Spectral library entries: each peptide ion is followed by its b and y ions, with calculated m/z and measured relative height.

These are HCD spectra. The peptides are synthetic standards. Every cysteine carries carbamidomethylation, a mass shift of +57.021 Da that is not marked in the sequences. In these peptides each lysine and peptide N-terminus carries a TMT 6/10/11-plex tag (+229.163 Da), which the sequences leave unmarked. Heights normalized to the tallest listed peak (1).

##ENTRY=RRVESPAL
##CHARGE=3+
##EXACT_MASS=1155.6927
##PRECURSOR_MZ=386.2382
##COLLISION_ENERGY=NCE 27
#            ProductMz    rel_int      Annotation
===================================================
1            132.102      0.28         y1
2            300.192      0.02         y3
3            385.745      0.10         b4^2
4            429.261      0.11         b5^2
5            477.788      0.09         b6^2
6            513.306      1.00         b7^2

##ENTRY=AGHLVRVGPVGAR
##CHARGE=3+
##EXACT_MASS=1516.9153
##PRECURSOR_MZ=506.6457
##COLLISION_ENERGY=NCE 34
#            ProductMz    rel_int      Annotation
===================================================
1            175.119      0.79         y1
2            246.156      0.02         y2
3            248.147      0.46         b3^2
4            250.153      0.05         y5^2
5            278.664      0.01         y6^2
6            301.207      0.12         b1
7            303.178      0.10         y3
8            304.690      0.36         b4^2
9            354.224      0.10         b5^2
10           358.229      0.21         b2
11           402.246      0.06         y4
12           406.248      0.05         y8^2
13           432.274      0.23         b6^2
14           455.783      0.06         y9^2
15           481.809      0.03         b7^2
16           495.288      1.00         b3
17           499.299      0.23         y5
18           510.319      0.28         b8^2
19           512.325      0.10         y10^2
20           556.320      0.63         y6
21           558.846      0.11         b9^2
22           580.854      0.05         y11^2
23           608.372      0.35         b4
24           609.365      0.22         y12^2
25           636.891      0.45         b11^2
26           655.389      0.55         y7
27           672.409      0.30         b12^2
28           707.440      0.11         b5
29           811.490      0.02         y8
30           863.541      0.01         b6
31           1160.701     0.05         y11

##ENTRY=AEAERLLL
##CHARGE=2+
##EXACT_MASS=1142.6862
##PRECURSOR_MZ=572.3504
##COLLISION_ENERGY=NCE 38
#            ProductMz    rel_int      Annotation
===================================================
1            132.102      0.10         y1
2            245.186      0.23         y2
3            301.207      0.23         b1
4            358.270      0.01         y3
5            393.719      1.00         b5^2
6            430.250      0.35         b2
7            450.261      0.25         b6^2
8            501.287      0.37         b3
9            506.803      0.41         b7^2
10           514.371      0.23         y4
11           630.330      0.33         b4
12           643.414      0.03         y5
13           714.451      0.21         y6
14           786.431      0.01         b5
15           843.493      0.15         y7

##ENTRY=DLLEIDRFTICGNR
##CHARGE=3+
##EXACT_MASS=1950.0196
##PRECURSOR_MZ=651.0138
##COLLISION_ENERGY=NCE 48
#            ProductMz    rel_int      Annotation
===================================================
1            175.119      0.56         y1
2            289.162      0.04         y2
3            345.197      1.00         b1
4            346.183      0.16         y3
5            458.281      0.67         b2
6            506.214      0.17         y4
7            512.261      0.11         y8^2
8            542.814      0.07         b7^2
9            571.365      0.39         b3
10           619.298      0.10         y5
11           626.317      0.02         y10^2
12           666.872      0.03         b9^2
13           700.408      0.37         b4
14           720.346      0.12         y6
15           803.922      0.03         y13^2
16           813.492      0.03         b5
17           867.414      0.10         y7
18           928.519      0.08         b6

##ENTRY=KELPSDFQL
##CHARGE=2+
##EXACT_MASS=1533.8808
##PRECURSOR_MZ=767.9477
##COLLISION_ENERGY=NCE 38
#            ProductMz    rel_int      Annotation
===================================================
1            132.102      0.01         y1
2            260.160      0.03         y2
3            463.807      0.04         b4^2
4            507.323      0.05         b5^2
5            564.837      1.00         b6^2
6            587.428      0.05         b1
7            638.371      0.12         b7^2
8            702.400      0.12         b8^2
9            706.341      0.02         y6
10           716.471      0.10         b2
11           829.555      0.08         b3
12           1128.667     0.09         b6
13           1275.735     0.02         b7

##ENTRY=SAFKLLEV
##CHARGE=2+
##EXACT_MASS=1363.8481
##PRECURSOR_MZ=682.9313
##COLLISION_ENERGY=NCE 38
#            ProductMz    rel_int      Annotation
===================================================
1            247.129      0.01         y2
2            317.202      0.21         b1
3            388.239      0.20         b2
4            446.786      0.48         b4^2
5            503.328      0.87         b5^2
6            535.308      0.15         b3
7            559.871      0.88         b6^2
8            624.392      1.00         b7^2
9            830.555      0.08         y5
10           892.566      0.03         b4
11           977.623      0.08         y6
12           1005.650     0.02         b5
13           1048.660     0.09         y7
14           1118.734     0.01         b6

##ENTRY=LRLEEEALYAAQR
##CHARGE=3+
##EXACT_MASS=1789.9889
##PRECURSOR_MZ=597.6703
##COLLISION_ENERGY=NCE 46
#            ProductMz    rel_int      Annotation
===================================================
1            175.119      1.00         y1
2            250.181      0.27         b2^2
3            303.178      0.13         y2
4            306.723      0.02         b3^2
5            343.254      0.22         b1
6            371.245      0.22         b4^2
7            374.215      0.26         y3
8            435.766      0.27         b5^2
9            445.252      0.55         y4
10           499.355      0.06         b2
11           500.287      1.00         b6^2
12           535.806      0.89         b7^2
13           592.348      0.44         b8^2
14           608.315      0.63         y5
15           612.439      0.02         b3
16           673.880      0.09         b9^2
17           709.398      0.02         b10^2
18           721.399      0.26         y6
19           724.878      0.01         y12^2
20           741.482      0.07         b4
21           792.436      0.24         y7
22           870.525      0.12         b5
23           921.479      0.12         y8
24           999.567      0.36         b6
25           1050.521     0.10         y9
26           1070.604     0.31         b7
27           1179.564     0.06         y10
28           1183.688     0.14         b8
29           1292.648     0.05         y11
30           1346.752     0.01         b9

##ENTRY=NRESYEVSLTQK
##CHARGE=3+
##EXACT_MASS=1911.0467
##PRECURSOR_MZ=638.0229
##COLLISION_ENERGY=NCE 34
#            ProductMz    rel_int      Annotation
===================================================
1            303.195      0.08         y3^2
2            376.276      0.58         y1
3            504.334      0.58         y2
4            504.751      0.83         b6^2
5            554.285      0.42         b7^2
6            597.801      0.83         b8^2
7            605.382      1.00         y3
8            654.343      0.33         b9^2
9            704.867      0.25         b10^2
10           718.466      0.25         y4
11           805.498      0.33         y5
12           904.567      0.08         y6
13           1008.495     0.17         b6

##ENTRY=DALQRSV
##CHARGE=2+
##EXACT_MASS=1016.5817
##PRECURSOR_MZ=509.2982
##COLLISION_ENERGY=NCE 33
#            ProductMz    rel_int      Annotation
===================================================
1            118.086      0.08         y1
2            205.118      0.30         y2
3            345.197      0.53         b1
4            361.219      0.06         y3
5            407.243      1.00         b5^2
6            416.234      0.41         b2
7            450.759      0.32         b6^2
8            489.278      0.07         y4
9            529.318      0.69         b3
10           602.362      0.06         y5
11           657.377      0.35         b4
12           673.399      0.60         y6

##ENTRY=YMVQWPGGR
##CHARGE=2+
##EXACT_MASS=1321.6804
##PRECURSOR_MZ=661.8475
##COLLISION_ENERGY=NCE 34
#            ProductMz    rel_int      Annotation
===================================================
1            175.119      0.38         y1
2            386.215      0.36         y4
3            393.234      0.39         b1
4            524.274      0.37         b2
5            572.294      0.22         y5
6            623.342      0.34         b3
7            700.353      0.17         y6
8            751.401      1.00         b4
9            799.421      0.19         y7
10           930.461      0.48         y8
11           937.480      0.55         b5
12           1148.576     0.22         b8

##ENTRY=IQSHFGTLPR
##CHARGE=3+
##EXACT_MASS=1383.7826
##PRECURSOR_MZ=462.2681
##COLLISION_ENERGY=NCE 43
#            ProductMz    rel_int      Annotation
===================================================
1            175.119      0.19         y1
2            272.172      0.27         y2
3            343.254      0.60         b1
4            348.206      0.10         b4^2
5            414.230      0.01         y7^2
6            421.740      0.02         b5^2
7            450.250      0.05         b6^2
8            471.313      1.00         b2
9            486.303      0.09         y4
10           543.325      0.62         y5
11           558.345      0.64         b3
12           690.393      0.40         y6
13           695.404      0.08         b4
14           827.452      0.04         y7
15           914.484      0.02         y8
16           1042.543     0.01         y9